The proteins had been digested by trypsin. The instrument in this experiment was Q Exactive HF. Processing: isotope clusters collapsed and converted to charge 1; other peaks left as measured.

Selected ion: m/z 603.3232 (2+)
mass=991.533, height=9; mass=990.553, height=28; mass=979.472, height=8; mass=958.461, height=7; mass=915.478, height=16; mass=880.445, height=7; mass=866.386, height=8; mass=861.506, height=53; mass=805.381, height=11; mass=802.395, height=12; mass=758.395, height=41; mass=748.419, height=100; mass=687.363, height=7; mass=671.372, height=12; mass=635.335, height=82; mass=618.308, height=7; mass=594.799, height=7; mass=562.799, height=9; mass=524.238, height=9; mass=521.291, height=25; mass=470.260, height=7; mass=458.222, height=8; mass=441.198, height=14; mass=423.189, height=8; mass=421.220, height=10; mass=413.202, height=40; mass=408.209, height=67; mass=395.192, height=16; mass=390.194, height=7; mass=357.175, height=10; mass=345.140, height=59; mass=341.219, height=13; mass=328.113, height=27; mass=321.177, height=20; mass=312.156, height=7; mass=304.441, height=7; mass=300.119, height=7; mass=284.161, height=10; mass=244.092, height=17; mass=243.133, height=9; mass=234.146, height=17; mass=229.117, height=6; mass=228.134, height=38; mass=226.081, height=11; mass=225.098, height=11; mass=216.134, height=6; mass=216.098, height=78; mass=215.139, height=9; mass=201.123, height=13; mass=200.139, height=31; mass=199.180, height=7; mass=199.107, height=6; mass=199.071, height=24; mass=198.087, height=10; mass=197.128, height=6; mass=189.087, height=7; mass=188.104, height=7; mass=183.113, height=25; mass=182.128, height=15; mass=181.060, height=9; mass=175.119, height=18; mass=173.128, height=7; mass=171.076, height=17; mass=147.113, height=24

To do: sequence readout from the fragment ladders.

The neutral mass of the precursor (m/z 603.3232, 2+) is 1204.632 Da.

y ladder from the C-terminus, baseline water + proton = 19.018:
y1 147.113: +128.095 = K
y2 234.146: +87.033 = S
y3 321.177: +87.031 = S
y4 408.209: +87.032 = S
y5 521.291: +113.082 = L/I
y6 635.335: +114.044 = N
y7 748.419: +113.084 = L/I
y8 861.506: +113.087 = L/I
y9 990.553: +129.047 = E
Beyond the last y ion, up to the whole peptide (MH+): 215.09 = tentatively N + T, or Q + S, order unknown

b ions, from the N-terminus, starting at a proton (1.007):
b2 216.098: +215.091 = tentatively N + T, or Q + S, order unknown
b3 345.140: +129.042 = E
b4 458.222: +113.082 = L/I

That gives [215.091]ELLNLSSSK; these steps do not settle the rest. L = Leu or Ile.

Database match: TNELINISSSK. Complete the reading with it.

215.091 = TN (calculated 215.091)
Calculated mass 1204.630 Da; observed 1204.632 Da.

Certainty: 99%
Fragment assignments: 147.113 -> y1 +K, 234.146 -> y2 +S, 321.177 -> y3 +S, 408.209 -> y4 +S, 521.291 -> y5 +I, 635.335 -> y6 +N, 748.419 -> y7 +I, 861.506 -> y8 +L, 990.553 -> y9 +E, 216.098 -> b2 +TN, 345.140 -> b3 +E, 458.222 -> b4 +L, 216.134 -> y2-H2O, 390.194 -> y4-H2O, 618.308 -> y6-NH3, 198.087 -> b2-H2O, 199.071 -> b2-NH3, 328.113 -> b3-NH3, 441.198 -> b4-NH3, 188.104 -> a2, 173.128 -> int IS-CO, 183.113 -> int IS-H2O, 200.139 -> int IN-CO, 201.123 -> int IS, 215.139 -> int EL-CO, 226.081 -> int NE-H2O, 228.134 -> int IN, 243.133 -> int EL, 244.092 -> int NE, 341.219 -> int LIN, 357.175 -> int NEL, 470.260 -> int NELI